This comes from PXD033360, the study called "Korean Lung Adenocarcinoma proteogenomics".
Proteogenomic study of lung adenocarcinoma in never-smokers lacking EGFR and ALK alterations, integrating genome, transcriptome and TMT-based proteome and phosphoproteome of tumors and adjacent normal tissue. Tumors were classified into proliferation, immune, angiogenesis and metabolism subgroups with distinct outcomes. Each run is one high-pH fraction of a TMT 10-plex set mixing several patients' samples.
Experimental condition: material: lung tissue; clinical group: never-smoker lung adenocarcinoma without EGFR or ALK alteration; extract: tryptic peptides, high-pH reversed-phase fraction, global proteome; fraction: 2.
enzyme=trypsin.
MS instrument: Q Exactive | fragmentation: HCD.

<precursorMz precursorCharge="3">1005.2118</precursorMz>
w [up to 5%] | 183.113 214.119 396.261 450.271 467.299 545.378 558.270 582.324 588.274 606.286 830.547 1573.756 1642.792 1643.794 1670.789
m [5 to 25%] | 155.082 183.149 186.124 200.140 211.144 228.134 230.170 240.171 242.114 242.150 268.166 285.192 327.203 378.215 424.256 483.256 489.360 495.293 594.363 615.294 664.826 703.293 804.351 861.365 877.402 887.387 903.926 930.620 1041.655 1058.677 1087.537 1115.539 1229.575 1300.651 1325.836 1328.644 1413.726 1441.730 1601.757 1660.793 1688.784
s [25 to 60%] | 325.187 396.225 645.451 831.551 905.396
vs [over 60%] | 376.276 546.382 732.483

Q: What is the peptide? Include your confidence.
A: SDTQRDTTPLNVLC(+57.02)SPGIQVVSVGIK(+229.16), probability 99%

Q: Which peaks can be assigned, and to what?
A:
546.382 y3
732.483 y5
376.276 y1
831.551 y6
396.225 PGIQ internal
905.396 b8
325.187 PLN internal
645.451 y4
930.620 y7
1229.575 b11
230.170 intact tag
489.360 y2
1300.651 a12
495.293 PGIQV internal
1325.836 y11
268.166 PGI internal
1058.677 y8
327.203 LNV internal
155.082 PG internal
664.826 b12²⁺
1328.644 b12
1441.730 b13
887.387 b8-H2O
424.256 PLNV internal
1413.726 a13
1115.539 b10
183.149 PL-CO internal
877.402 a8
242.114 SPG internal
1660.793 a15
1688.784 b15
228.134 LN internal
1601.757 b14
211.144 PL internal
1087.537 a10
615.294 b11²⁺
186.124 NV-CO internal
594.363 PGIQVV internal
200.140 LN-CO internal
804.351 b7
242.150 IQ internal
1041.655 y8-NH3
1573.756 a14
606.286 b11-H2O²⁺
214.119 NV internal
1670.789 b15-H2O
558.270 b10²⁺
588.274 b5